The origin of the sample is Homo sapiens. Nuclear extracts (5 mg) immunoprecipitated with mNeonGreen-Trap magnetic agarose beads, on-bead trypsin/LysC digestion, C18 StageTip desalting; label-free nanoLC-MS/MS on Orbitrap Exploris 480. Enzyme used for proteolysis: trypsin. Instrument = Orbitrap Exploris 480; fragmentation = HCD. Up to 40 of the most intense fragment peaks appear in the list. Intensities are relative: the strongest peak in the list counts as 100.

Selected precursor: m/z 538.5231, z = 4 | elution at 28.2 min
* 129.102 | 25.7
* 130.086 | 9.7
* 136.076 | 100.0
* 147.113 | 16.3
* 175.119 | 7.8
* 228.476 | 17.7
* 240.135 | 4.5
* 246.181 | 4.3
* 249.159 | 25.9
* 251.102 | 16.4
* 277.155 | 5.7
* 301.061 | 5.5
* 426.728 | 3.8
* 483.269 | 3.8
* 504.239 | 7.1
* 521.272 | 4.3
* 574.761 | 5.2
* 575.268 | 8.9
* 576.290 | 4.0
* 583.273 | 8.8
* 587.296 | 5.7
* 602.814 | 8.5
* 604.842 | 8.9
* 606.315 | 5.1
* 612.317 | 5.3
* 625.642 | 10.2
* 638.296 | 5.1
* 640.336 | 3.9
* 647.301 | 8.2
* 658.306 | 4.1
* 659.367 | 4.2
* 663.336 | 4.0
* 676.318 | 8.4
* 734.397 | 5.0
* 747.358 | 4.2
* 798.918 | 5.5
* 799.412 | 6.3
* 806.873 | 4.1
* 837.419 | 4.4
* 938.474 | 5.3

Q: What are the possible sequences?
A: YLDYEKQHGTEKDVQAVK
Chance of being right: 0.99

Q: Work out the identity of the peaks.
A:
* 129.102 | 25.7 [y1-H2O]
* 130.086 | 9.7 [y1-NH3]
* 136.076 | 100.0 [imm. Y]
* 147.113 | 16.3 [y1]
* 175.119 | 7.8 [?]
* 228.476 | 17.7 [?]
* 240.135 | 4.5 [?]
* 246.181 | 4.3 [y2]
* 249.159 | 25.9 [a2]
* 251.102 | 16.4 [?]
* 277.155 | 5.7 [b2]
* 301.061 | 5.5 [?]
* 426.728 | 3.8 [?]
* 483.269 | 3.8 [?]
* 504.239 | 7.1 [?]
* 521.272 | 4.3 [?]
* 574.761 | 5.2 [?]
* 575.268 | 8.9 [?]
* 576.290 | 4.0 [?]
* 583.273 | 8.8 [?]
* 587.296 | 5.7 [y15+++]
* 602.814 | 8.5 [?]
* 604.842 | 8.9 [?]
* 606.315 | 5.1 [y11++]
* 612.317 | 5.3 [?]
* 625.642 | 10.2 [y16+++]
* 638.296 | 5.1 [?]
* 640.336 | 3.9 [?]
* 647.301 | 8.2 [?]
* 658.306 | 4.1 [?]
* 659.367 | 4.2 [y6]
* 663.336 | 4.0 [y17+++]
* 676.318 | 8.4 [?]
* 734.397 | 5.0 [y13++]
* 747.358 | 4.2 [?]
* 798.918 | 5.5 [y14++]
* 799.412 | 6.3 [?]
* 806.873 | 4.1 [?]
* 837.419 | 4.4 [?]
* 938.474 | 5.3 [?]

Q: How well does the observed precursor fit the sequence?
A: Referenced to the computed m/z of 538.5234, the error is -0.5 ppm.

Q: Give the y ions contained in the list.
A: y1, y2, y6, y11, y13, y14, y15, y16 and y17.

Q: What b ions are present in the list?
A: b2.